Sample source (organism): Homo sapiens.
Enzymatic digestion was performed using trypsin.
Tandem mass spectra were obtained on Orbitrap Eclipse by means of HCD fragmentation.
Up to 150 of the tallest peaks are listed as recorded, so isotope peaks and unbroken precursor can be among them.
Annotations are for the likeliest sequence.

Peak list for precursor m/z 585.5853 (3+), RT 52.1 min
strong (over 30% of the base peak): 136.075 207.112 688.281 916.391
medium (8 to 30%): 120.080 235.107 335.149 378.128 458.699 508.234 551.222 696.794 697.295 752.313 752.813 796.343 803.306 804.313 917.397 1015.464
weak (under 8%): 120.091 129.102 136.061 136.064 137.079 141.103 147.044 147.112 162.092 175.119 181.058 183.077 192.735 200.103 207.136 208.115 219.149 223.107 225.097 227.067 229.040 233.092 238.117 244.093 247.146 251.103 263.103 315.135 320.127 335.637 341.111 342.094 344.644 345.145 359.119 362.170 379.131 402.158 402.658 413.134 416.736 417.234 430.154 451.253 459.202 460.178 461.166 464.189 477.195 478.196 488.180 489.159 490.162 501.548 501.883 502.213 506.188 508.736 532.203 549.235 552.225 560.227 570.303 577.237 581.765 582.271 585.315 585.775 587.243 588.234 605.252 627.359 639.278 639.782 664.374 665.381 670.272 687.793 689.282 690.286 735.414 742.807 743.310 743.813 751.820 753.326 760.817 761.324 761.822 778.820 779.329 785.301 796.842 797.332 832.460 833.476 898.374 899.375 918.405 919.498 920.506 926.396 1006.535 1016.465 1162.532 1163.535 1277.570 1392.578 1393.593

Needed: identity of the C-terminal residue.
Arginine (R)

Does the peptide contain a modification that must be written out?
Yes, list carbamidomethylation on C13.

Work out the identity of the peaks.
120.080 (imm F), 136.075 (imm Y), 137.079 (imm Y iso1), 175.119 (y1+), 200.103 (internal AQ), 207.112 (a2+), 208.115 (a2+ iso1), 219.149 (internal FV-CO), 225.097 (internal HS), 235.107 (b2+), 244.093 (internal QD), 247.146 (internal FV), 263.103 (internal DF), 335.149 (y2+), 335.637 (y5-H2O++), 344.644 (y5++), 345.145 (y5++ iso1), 359.119 (internal QDD), 362.170 (internal DFV), 378.128 (internal DDF), 379.131 (internal DDF iso1), 402.158 (y6++), 402.658 (y6++ iso1), 430.154 (internal AQDD), 458.699 (y7++), 459.202 (y7++ iso1), 460.178 (b4-H2O+), 461.166 (b4-NH3+), 464.189 (y3+), 477.195 (internal DDFV), 478.196 (internal DDFV iso1), 506.188 (internal QDDF), 508.234 (y8++), 508.736 (y8++ iso1), 551.222 (y4+), 552.225 (y4+ iso1), 581.765 (y9++), 582.271 (y9++ iso1), 639.278 (y10++), 639.782 (y10++ iso1), 670.272 (y5-H2O+), 687.793 (y11-H2O++), 688.281 (y5+), 689.282 (y5+ iso1), 690.286 (y5+ iso2), 696.794 (y11++), 697.295 (y11++ iso1), 751.820 (y12-H2O++), 752.313 (y12-NH3++), 752.813 (y12-NH3++ iso1), 760.817 (y12++), 761.324 (y12++ iso1), 761.822 (y12++ iso2), 785.301 (y6-H2O+), 796.343 (y13++), 796.842 (y13++ iso1), 803.306 (y6+), 804.313 (y6+ iso1), 898.374 (y7-H2O+), 899.375 (y7-NH3+), 916.391 (y7+), 917.397 (y7+ iso1), 918.405 (y7+ iso2), 1015.464 (y8+), 1016.465 (y8+ iso1), 1162.532 (y9+), 1163.535 (y9+ iso1), 1277.570 (y10+), 1392.578 (y11+), 1393.593 (y11+ iso1)

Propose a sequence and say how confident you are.
YAQDDFVLDHSEC(cam)R [0.99]
Another precursor seems to contribute: YSSPANLYVR, 2+, precursor 585.30. Ions: 251.103 (b2+), 664.374 (y5+), 735.414 (y6+), 832.460 (y7+), 919.498 (y8+), 1006.535 (y9+)